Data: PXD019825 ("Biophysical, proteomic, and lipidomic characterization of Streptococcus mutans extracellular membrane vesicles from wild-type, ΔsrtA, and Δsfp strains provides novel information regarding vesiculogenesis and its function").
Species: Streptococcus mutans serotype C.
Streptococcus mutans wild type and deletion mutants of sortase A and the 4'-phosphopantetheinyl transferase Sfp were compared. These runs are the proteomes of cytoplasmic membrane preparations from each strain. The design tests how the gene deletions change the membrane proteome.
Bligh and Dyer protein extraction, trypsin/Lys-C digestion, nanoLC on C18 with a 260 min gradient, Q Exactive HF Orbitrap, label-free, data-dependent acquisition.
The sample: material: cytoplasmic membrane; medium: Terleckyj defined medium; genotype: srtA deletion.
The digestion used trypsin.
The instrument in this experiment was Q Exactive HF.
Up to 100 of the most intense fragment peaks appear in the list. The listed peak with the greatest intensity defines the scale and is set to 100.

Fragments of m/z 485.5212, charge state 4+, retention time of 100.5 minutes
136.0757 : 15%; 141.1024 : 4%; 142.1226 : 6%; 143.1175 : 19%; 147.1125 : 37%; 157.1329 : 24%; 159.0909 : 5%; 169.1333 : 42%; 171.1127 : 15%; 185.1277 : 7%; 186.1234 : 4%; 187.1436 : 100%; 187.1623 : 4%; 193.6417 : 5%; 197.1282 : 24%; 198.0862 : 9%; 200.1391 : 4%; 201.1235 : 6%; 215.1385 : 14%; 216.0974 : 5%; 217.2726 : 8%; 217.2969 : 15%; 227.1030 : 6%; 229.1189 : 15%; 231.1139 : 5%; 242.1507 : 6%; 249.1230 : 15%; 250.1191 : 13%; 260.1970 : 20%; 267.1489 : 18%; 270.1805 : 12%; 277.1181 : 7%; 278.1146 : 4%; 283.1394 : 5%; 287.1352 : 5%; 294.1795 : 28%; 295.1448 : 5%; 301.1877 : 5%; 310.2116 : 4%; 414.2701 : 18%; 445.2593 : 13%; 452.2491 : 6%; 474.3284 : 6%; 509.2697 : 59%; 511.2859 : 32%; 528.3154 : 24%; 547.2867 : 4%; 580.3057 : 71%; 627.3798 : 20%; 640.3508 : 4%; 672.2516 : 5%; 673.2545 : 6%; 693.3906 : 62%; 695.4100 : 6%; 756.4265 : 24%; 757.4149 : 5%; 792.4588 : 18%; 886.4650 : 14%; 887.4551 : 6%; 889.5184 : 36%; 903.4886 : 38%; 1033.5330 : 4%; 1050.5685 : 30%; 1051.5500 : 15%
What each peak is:
147.11,y(1)
294.18,y(2)
452.25,y(4)
509.27,y(5)
580.31,y(6)
693.39,y(7)
792.46,y(8)
889.52,y(9)
445.26,y(9)++
200.14,b(2)
301.19,b(3)
414.27,b(4)
528.32,b(5)
627.38,b(6)
756.43,b(7)
903.49,b(8)
1050.57,b(9)
511.29,b(5)-NH3
886.47,b(8)-NH3
1033.53,b(9)-NH3
157.13,int(LA-CO)
169.13,int(PV-CO)
185.13,int(LA)
187.14,int(TI-CO)
197.13,int(PV)
198.09,int(AGS-H2O)
201.12,int(VE-CO)
215.14,int(TI)
216.10,int(AGS)
229.12,int(VE)
242.15,int(LAG)
249.12,int(EF-CO)
267.15,int(FF-CO)
277.12,int(EF)
287.14,int(AGSA)
295.14,int(FF)
310.21,int(PVL)
Peptide candidates:
- KATINVEFFPVLAGSAFK - 99%
Elemental formula: C93H143N21O24
Precursor error: -3.0 ppm
Share of listed intensity explained: 79%
Cleavages seen: 15 of 17
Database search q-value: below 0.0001
Precursor neutral mass: 1938.056 Da